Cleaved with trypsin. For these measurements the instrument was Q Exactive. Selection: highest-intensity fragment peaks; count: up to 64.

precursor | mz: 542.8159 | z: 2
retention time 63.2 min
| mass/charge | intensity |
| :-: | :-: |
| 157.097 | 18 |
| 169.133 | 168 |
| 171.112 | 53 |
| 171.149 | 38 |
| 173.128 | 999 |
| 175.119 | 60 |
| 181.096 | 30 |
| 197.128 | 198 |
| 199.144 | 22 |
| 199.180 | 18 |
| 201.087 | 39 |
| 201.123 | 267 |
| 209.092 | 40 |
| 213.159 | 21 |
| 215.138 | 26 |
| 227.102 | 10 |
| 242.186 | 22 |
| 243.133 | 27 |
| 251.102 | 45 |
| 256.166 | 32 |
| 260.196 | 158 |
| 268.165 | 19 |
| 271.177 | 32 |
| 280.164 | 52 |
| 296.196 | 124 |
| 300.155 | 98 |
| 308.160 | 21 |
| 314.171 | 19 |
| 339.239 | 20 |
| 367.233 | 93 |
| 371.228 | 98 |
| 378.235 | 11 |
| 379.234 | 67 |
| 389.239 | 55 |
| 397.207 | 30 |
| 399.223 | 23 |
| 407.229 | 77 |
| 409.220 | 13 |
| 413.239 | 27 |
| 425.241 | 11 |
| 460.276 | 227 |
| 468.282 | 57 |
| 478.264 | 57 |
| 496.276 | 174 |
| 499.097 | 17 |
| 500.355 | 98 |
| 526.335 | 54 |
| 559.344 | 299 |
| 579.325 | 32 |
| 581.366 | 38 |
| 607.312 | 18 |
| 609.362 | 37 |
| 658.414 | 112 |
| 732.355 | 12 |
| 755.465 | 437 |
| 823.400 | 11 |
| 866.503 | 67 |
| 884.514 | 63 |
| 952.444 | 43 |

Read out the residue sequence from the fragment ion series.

The precursor has m/z 542.8159 and charge 2+, which gives a neutral mass of 1083.617 Da.

Beginning at water plus a proton (19.018), read the y ions from the C-terminus:
y2 260.196: +241.178 = perhaps K + L/I (order unknown)
y3 389.239: +129.043 = E
y4 460.276: +71.037 = A
y5 559.344: +99.068 = V
y6 658.414: +99.070 = V
y7 755.465: +97.051 = P
y8 884.514: +129.049 = E
The whole peptide (MH+) lies 200.11 above the last y ion, matching perhaps L/I + S, or T + V (order unknown)

From these steps alone: [200.11 Da]EPVVAE[241.178 Da].

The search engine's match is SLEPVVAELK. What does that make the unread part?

SL accounts for the 200.11 gap (calc. 200.116).
LK accounts for the 241.178 gap (calc. 241.179).
The whole peptide comes to 1083.618 Da, against 1083.617 measured.

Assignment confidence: 0.99
Peak labels: 169.133 internal PV-CO; 171.112 internal VA; 171.149 internal VV-CO; 173.128 a2+; 197.128 internal PV; 199.144 internal VV; 201.087 internal AE; 201.123 b2+; 209.092 internal EP-H2O; 215.138 internal LE-CO; 227.102 internal EP; 242.186 y2-H2O+; 243.133 internal LE; 260.196 y2+; 296.196 internal PVV; 300.155 internal VAE; 314.171 internal AEL; 367.233 internal PVVA; 371.228 y3-H2O+; 378.235 y7++; 389.239 y3+; 399.223 internal VVAE; 413.239 internal VAEL; 425.241 internal EPVV; 460.276 y4+; 496.276 internal PVVAE; 559.344 y5+; 609.362 internal PVVAEL; 658.414 y6+; 755.465 y7+; 866.503 y8-H2O+; 884.514 y8+